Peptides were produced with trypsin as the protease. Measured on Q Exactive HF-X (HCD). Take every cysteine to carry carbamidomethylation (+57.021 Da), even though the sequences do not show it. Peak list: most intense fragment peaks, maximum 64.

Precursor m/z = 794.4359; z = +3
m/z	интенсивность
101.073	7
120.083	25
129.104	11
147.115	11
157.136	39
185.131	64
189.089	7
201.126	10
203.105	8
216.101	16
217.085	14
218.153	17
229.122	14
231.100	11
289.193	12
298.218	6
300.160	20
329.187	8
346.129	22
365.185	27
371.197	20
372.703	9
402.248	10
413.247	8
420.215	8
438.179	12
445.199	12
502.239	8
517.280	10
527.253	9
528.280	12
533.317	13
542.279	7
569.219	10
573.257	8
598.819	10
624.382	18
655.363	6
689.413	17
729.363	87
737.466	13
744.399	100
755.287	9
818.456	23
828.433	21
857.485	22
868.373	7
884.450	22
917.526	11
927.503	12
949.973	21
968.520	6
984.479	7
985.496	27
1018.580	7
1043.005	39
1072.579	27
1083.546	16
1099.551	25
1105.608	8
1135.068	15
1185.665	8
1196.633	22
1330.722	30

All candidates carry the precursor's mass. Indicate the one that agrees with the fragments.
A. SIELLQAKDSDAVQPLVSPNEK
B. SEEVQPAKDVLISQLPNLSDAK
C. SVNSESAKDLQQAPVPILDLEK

B
b and y ions matched: 2 for A, 19 for B and 1 for C.

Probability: 0.99
Ion assignments: Imm-Q = 101.073, y1-H2O = 129.104, y1 = 147.115, a2 = 189.089, y2-NH3 = 201.126, b2 = 217.085, y2 = 218.153, int ISQ = 329.187, b3 = 346.129, y7 2+ = 372.703, y4 = 420.215, b4 = 445.199, int PNLSD = 527.253, y10-NH3 2+ = 528.280, b10 2+ = 542.279, b5 = 573.257, b11 2+ = 598.819, int PAKDVL = 624.382, b12 2+ = 655.363, y7 = 744.399, y8 = 857.485, y9-NH3 = 968.520, b9 = 984.479, y19 2+ = 1018.580, y10 = 1072.579, b10 = 1083.546, y11 = 1185.665, b11 = 1196.633